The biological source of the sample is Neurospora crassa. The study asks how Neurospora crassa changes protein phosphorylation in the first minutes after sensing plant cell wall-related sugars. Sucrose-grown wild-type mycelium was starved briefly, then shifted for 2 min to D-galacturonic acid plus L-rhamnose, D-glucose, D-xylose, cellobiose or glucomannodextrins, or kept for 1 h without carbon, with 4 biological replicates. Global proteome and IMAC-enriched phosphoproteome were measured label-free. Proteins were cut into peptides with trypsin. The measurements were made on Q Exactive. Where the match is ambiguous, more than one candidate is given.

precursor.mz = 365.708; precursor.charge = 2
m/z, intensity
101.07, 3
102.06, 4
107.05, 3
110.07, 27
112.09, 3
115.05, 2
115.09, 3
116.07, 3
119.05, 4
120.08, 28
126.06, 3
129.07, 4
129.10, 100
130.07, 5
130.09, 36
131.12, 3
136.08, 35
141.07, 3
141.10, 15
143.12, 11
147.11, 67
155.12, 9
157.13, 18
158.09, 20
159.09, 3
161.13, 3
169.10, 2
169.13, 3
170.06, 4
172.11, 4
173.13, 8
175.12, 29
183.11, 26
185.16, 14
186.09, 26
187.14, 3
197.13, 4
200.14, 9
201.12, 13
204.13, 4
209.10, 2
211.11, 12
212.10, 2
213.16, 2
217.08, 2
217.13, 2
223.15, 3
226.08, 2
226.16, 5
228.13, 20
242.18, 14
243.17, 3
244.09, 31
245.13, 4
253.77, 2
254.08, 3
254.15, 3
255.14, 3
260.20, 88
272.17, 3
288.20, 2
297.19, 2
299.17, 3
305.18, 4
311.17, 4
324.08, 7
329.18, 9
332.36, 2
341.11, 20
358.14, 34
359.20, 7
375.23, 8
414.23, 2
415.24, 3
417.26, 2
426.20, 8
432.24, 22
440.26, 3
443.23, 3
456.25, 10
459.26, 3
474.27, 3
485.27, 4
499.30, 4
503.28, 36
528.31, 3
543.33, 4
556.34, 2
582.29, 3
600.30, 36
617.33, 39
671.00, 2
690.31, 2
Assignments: 147.11 = y1 | 260.20 = y2 | 375.23 = y3 | 432.24 = y4 | 503.28 = y5 | 617.33 = y6 | 228.13 = b2 | 299.17 = b3 | 129.10 = y1-H2O | 130.09 = y1-NH3 | 242.18 = y2-H2O | 243.17 = y2-NH3 | 414.23 = y4-H2O | 485.27 = y5-H2O | 600.30 = y6-NH3 | 211.11 = b2-NH3 | 200.14 = a2 | 244.09 = internal AGD | 358.14 = internal NAGD
Interpretation: INAGDLK [0.99]
Formula: C31H55N9O11
Theoretical neutral mass: 729.4021 Da
Bonds covered: 6 of 6
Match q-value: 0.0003
Species: Neurospora crassa
Precursor neutral mass: 729.401 Da
Residues the ladder does not order: none